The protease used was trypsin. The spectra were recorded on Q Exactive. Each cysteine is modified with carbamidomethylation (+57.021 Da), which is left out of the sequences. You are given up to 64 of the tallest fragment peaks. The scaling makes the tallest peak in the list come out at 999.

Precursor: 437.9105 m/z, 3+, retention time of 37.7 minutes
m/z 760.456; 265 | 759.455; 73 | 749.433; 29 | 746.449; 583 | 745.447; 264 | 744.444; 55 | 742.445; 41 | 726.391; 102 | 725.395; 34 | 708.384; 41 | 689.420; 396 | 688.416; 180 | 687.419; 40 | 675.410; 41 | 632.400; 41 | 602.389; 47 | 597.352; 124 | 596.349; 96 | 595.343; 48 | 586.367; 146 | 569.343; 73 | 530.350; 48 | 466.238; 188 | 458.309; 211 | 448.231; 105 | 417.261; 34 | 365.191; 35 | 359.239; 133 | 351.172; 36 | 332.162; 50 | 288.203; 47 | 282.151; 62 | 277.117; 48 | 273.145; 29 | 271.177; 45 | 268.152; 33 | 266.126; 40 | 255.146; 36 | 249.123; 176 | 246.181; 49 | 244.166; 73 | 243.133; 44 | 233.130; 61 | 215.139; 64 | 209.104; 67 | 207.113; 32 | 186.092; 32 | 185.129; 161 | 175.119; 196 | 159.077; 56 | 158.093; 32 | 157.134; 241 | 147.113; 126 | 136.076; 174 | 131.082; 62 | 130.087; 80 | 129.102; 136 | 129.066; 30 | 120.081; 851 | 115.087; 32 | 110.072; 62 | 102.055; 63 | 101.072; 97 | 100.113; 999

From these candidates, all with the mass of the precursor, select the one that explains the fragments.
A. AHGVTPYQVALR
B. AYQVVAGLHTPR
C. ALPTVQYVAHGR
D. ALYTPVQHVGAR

A. Compare the matched b and y ions: 11 for A, 1 for B, 2 for C and 2 for D.

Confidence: firm
Ion assignments: 458.309: y4, 175.119: y1, 466.238: b5, 136.076: imm(Y), 586.367: y5, 359.239: y3, 448.231: b5-H2O, 101.072: imm(Q), 569.343: y5-NH3, 209.104: b2, 110.072: imm(H), 282.151: b6^2, 288.203: y2, 271.177: y2-NH3, 266.126: b3, 365.191: b4, 158.093: y1-NH3, 273.145: b6-H2O^2, 749.433: y6